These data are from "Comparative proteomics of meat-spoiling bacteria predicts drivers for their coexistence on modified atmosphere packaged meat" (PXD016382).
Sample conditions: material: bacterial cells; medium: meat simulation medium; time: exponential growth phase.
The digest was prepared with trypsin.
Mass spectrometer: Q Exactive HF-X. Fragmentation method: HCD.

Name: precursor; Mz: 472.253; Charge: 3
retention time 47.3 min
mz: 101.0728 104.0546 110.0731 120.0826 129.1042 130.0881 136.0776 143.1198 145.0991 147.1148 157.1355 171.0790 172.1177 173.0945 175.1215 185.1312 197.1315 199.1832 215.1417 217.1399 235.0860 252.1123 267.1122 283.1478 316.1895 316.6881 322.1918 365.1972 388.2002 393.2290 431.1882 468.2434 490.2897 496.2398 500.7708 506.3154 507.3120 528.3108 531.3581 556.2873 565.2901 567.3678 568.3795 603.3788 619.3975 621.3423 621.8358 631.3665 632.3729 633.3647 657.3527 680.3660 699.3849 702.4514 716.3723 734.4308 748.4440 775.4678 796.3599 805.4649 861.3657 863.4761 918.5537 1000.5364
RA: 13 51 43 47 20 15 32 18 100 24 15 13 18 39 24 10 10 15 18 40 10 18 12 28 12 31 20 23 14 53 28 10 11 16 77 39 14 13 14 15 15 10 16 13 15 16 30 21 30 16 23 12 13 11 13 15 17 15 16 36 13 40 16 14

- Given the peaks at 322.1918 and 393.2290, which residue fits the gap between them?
  A residue mass of 71.0371, that of alanine (A), matches the observed gap of 71.0372.

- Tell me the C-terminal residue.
  Arginine (R)

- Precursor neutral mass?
  Neutral mass = 3 × (m/z − 1.00728) = 1413.737 Da.

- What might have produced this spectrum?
  TAIEHDELLAFR (confidence 99%)

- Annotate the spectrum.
  110.0731 (Imm-H), 120.0826 (Imm-F), 145.0991 (a2), 157.1355 (int(AI-28)), 173.0945 (b2), 175.1215 (y1), 185.1312 (int(AI)), 267.1122 (int(EH)), 322.1918 (y2), 393.2290 (y3), 500.7708 (y8^2+), 506.3154 (y4), 556.2873 (y9-18^2+), 565.2901 (y9^2+), 619.3975 (y5), 621.8358 (y10^2+), 657.3527 (y11^2+), 748.4440 (y6), 796.3599 (b7), 863.4761 (y7), 1000.5364 (y8)
Probably mixed in: MINHIALNNFVK (3+, m/z 471.93): 147.1148 (y1), 496.2398 (b4), 621.3423 (y5), 680.3660 (b6), 734.4308 (y6), 805.4649 (y7), 918.5537 (y8)